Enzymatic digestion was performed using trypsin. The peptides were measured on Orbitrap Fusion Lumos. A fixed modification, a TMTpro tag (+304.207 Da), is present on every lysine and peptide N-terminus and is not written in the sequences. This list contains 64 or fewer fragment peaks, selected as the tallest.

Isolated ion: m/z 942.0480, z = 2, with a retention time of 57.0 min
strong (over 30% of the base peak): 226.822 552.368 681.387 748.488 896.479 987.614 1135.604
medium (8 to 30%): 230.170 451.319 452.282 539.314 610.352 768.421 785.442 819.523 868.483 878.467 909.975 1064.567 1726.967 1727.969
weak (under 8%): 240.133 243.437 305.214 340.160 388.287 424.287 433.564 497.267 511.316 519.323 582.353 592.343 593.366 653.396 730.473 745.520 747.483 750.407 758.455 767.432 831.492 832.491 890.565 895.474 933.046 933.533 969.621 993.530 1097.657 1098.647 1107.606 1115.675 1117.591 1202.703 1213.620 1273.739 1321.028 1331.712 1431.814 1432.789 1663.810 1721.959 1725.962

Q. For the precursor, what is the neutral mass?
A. The value is 1882.081 Da, the product of (m/z − 1.00728) and 2.

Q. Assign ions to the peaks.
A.
internal PAA: 240.133
whole tag: 305.214
a1+: 424.287
y1+: 451.319
b1+: 452.282
a2+: 511.316
b2+: 539.314
y2+: 552.368
a3+: 582.353
b3-H2O+: 592.343
b3+: 610.352
a4+: 653.396
b4+: 681.387
y4-H2O+: 730.473
y4+: 748.488
b5-H2O+: 750.407
b5+: 768.421
y5+: 819.523
a6+: 868.483
b6-H2O+: 878.467
y6+: 890.565
b6+: 896.479
p-H2O++: 933.046
p-NH3++: 933.533
y7+: 987.614
b7+: 993.530
b8+: 1064.567
y8-H2O+: 1097.657
y8-NH3+: 1098.647
a9+: 1107.606
y8+: 1115.675
b9-H2O+: 1117.591
b9+: 1135.604
y9+: 1202.703
y10+: 1273.739
y12+: 1431.814

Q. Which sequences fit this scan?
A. FSAASQPAAPVTK (confident)

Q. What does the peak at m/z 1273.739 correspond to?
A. m/z 1273.739 is identified as y10+, representing the last 10 residues (ASQPAAPVTK), charge 1+.

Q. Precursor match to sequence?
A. The error is +0.3 ppm, given a calculated m/z of 942.0477.